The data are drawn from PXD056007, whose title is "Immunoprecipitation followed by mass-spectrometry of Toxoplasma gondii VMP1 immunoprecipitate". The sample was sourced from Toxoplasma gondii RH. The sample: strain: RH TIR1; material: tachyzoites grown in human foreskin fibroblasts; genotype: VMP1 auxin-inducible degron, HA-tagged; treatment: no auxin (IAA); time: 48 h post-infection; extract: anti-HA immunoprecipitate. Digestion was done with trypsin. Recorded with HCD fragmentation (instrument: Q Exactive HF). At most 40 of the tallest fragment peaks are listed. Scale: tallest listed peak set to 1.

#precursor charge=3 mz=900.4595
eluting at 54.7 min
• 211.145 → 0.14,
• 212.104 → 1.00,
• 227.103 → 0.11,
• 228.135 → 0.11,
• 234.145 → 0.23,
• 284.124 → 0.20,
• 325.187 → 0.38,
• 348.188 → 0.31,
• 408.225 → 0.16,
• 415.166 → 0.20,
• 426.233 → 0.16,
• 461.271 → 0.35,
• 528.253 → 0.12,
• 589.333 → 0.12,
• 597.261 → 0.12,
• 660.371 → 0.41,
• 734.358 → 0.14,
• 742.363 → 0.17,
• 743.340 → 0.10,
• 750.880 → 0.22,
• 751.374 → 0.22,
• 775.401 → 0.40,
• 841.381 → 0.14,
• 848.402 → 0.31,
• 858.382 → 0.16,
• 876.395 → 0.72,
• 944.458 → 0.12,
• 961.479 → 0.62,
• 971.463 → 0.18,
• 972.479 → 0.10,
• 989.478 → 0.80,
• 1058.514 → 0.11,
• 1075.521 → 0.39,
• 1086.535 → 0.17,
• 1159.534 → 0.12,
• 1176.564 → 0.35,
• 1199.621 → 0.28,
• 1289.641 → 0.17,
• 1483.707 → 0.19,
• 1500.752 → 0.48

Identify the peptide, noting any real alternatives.
LPEGMSFGGIPIPNLTNWDAQLNSK
Confidence in the match: confident

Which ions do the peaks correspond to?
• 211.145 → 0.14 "b(2)",
• 212.104 → 1.00 "int PN",
• 227.103 → 0.11 "int PE",
• 228.135 → 0.11 "int NL",
• 234.145 → 0.23 "y(2)",
• 284.124 → 0.20 "int PEG",
• 325.187 → 0.38 "int IPN",
• 348.188 → 0.31 "y(3)",
• 408.225 → 0.16 "?",
• 415.166 → 0.20 "int PEGM",
• 426.233 → 0.16 "?",
• 461.271 → 0.35 "y(4)",
• 528.253 → 0.12 "b(5)",
• 589.333 → 0.12 "y(5)",
• 597.261 → 0.12 "?",
• 660.371 → 0.41 "y(6)",
• 734.358 → 0.14 "?",
• 742.363 → 0.17 "y(13)-NH3++",
• 743.340 → 0.10 "?",
• 750.880 → 0.22 "y(13)++",
• 751.374 → 0.22 "?",
• 775.401 → 0.40 "y(7)",
• 841.381 → 0.14 "?",
• 848.402 → 0.31 "a(9)",
• 858.382 → 0.16 "b(9)-H2O",
• 876.395 → 0.72 "b(9)",
• 944.458 → 0.12 "y(8)-NH3",
• 961.479 → 0.62 "y(8)",
• 971.463 → 0.18 "b(10)-H2O",
• 972.479 → 0.10 "?",
• 989.478 → 0.80 "b(10)",
• 1058.514 → 0.11 "?",
• 1075.521 → 0.39 "y(9)",
• 1086.535 → 0.17 "b(11)",
• 1159.534 → 0.12 "y(10)-NH3",
• 1176.564 → 0.35 "y(10)",
• 1199.621 → 0.28 "b(12)",
• 1289.641 → 0.17 "y(11)",
• 1483.707 → 0.19 "y(13)-NH3",
• 1500.752 → 0.48 "y(13)"